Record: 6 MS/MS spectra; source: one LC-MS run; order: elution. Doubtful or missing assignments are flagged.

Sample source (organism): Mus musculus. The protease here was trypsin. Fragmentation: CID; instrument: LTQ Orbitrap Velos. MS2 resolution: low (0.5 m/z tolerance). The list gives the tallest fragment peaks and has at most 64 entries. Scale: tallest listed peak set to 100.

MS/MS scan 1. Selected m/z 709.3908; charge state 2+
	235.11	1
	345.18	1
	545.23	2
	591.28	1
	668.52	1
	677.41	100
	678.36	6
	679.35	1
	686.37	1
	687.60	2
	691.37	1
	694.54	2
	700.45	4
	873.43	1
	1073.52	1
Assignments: 345.18: b1+; 545.23: b3+; 700.45: parent-H2O++
Best match: [+229.1629]-DLSPQQM[+15.9949]VVR 60%

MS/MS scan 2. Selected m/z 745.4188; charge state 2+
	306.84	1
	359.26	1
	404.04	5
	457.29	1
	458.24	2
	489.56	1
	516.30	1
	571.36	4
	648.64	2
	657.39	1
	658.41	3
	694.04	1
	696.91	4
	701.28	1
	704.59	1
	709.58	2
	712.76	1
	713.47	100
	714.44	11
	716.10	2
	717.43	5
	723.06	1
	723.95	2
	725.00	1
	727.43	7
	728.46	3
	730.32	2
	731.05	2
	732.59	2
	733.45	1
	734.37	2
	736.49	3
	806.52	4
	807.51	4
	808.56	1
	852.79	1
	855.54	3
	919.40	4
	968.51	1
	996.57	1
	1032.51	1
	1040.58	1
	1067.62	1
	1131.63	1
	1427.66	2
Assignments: 919.40: y9+; 458.24: b2+; 571.36: b3+; 736.49: parent-H2O++
Best match: [+229.1629]-EVLPLM[+15.9949]TAAGSR 90%
Error: +3.9 ppm
Bonds covered: 2 of 11
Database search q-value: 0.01
Order not shown by the fragments: E1-V2, P4-R12

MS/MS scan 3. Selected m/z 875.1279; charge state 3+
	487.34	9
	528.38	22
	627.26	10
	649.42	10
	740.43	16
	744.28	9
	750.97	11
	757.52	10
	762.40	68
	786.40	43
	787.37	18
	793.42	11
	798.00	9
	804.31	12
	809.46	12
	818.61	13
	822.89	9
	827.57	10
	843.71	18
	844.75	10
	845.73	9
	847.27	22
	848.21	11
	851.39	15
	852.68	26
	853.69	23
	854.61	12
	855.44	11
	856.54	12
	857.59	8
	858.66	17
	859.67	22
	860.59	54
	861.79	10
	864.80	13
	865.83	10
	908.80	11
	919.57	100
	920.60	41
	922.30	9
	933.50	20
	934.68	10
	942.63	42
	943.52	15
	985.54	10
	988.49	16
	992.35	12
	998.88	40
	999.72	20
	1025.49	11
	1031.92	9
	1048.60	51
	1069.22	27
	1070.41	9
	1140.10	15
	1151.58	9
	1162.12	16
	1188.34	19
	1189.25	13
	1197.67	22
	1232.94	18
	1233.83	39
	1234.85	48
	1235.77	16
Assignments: 528.38: y4+; 740.43: y6+; 988.49: y8+; 1151.58: y9+; 919.57: y12++; 1025.49: y14++; 1069.22: y15++; 1162.12: y17++; 487.34: b3+; 786.40: b6+; 818.61: b10++; 942.63: b12++; 998.88: b13++; 1048.60: b14++; 627.26: y5+ or y10++; 787.37: b6+ isotope
Best match: [+229.1629]-AGESPDK[+229.1629]C[+125.0477]TYTFIVPQQR 99%
Error: +3.8 ppm
Bonds covered: 9 of 17
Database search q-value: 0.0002
Order not shown by the fragments: G2-E3, P5-D6, K7-T9, T11-F12, P15-R18

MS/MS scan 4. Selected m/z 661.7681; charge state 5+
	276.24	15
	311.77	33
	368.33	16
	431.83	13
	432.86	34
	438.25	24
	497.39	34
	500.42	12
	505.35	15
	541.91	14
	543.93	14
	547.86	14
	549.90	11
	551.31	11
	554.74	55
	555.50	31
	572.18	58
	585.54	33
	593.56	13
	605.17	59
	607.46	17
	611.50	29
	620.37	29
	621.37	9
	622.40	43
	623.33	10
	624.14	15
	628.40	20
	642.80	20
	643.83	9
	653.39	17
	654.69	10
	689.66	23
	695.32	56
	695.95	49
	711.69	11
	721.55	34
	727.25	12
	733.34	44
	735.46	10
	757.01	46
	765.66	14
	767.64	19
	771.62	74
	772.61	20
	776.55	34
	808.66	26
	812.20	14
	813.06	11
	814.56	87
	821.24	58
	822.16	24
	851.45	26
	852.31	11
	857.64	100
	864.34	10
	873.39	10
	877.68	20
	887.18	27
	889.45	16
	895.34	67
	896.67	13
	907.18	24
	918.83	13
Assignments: 505.35: y2+; 721.55: y8++; 757.01: y9++; 877.68: y11++; 585.54: y11+++; 733.34: y15+++; 771.62: y16+++; 814.56: y17+++; 857.64: y18+++; 895.34: y19+++; 438.25: b2+; 551.31: b3+; 276.24: b3++; 622.40: b4+; 311.77: b4++; 735.46: b5+; 368.33: b5++; 432.86: b6++; 497.39: b7++; 554.74: b8++; 611.50: b9++; 776.55: b12++; 623.33: b4+ isotope
Best match: [+229.1629]-AHLALEEDLNSEIQALDDVHK[+229.1629]EK[+229.1629] 99%
Error: +3.7 ppm
Bonds covered: 12 of 22
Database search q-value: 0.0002
Order not shown by the fragments: A1-H2, N10-E12, I13-Q14, L16-K21, E22-K23

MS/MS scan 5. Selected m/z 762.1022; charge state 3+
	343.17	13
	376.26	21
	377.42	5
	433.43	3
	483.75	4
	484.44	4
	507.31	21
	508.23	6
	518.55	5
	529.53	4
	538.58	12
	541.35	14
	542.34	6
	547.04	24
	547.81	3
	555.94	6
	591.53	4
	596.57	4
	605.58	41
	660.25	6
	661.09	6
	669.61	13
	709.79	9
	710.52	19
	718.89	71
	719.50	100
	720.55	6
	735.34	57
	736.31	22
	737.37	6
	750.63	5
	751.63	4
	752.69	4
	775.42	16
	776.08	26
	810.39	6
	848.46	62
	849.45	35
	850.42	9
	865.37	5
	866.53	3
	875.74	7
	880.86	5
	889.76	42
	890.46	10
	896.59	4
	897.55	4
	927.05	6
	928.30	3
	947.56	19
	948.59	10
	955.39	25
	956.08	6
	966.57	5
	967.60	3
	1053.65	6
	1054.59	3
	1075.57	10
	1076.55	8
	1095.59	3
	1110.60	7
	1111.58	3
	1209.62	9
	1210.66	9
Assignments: 376.26: y1+; 507.31: y2+; 735.34: y3+; 848.46: y4+; 947.56: y5+; 1075.57: y6+; 538.58: y6++; 710.52: y10++; 343.17: b1+; 541.35: b3+; 865.37: b6+; 966.57: b7+; 1053.65: b8+; 1110.60: b9+; 555.94: b9++; 1209.62: b10+; 605.58: b10++; 669.61: b11++; 718.89: b12++; 775.42: b13++; 889.76: b14++; 955.39: b15++; 547.04: b9-H2O++; 377.42: y1+ isotope; 508.23: y2+ isotope; 542.34: b3+ isotope; 736.31: y3+ isotope; 849.45: y4+ isotope; 866.53: b6+ isotope; 967.60: b7+ isotope; 1054.59: b8+ isotope; 1076.55: y6+ isotope; 1111.58: b9+ isotope
Best match: [+229.1629]-IPTPLNTSGVQVIC[+125.0477]MK[+229.1629] 99%
Error: +4.9 ppm
Bonds covered: 12 of 15
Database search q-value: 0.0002
Order not shown by the fragments: P2-T3, P4-N6

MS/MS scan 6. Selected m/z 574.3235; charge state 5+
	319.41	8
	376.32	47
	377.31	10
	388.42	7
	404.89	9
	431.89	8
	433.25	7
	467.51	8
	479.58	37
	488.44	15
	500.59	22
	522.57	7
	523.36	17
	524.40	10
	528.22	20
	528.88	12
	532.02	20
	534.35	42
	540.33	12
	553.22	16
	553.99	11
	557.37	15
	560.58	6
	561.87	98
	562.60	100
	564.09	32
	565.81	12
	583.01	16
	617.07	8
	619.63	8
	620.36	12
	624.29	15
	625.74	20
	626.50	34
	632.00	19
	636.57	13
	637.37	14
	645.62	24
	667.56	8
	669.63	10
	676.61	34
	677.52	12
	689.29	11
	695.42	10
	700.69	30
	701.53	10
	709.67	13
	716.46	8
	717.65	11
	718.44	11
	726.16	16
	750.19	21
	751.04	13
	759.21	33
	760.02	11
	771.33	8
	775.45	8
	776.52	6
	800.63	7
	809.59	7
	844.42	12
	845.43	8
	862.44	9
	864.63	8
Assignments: 376.32: y1+; 523.36: y2+; 637.37: y3+; 561.87: y8++; 676.61: y10++; 726.16: y11++; 775.45: b5+; 862.44: b6+; 709.67: b11++; 759.21: b12++; 809.59: b13++; 800.63: b13-H2O++; 864.63: b14-H2O++; 377.31: y1+ isotope
Best match: [+229.1629]-LLDFGSLSNLQVTQPTVGMNFK[+229.1629] 90%
Error: +5.0 ppm
Bonds covered: 9 of 21
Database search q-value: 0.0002
Order not shown by the fragments: L1-G5, L7-Q11, P15-M19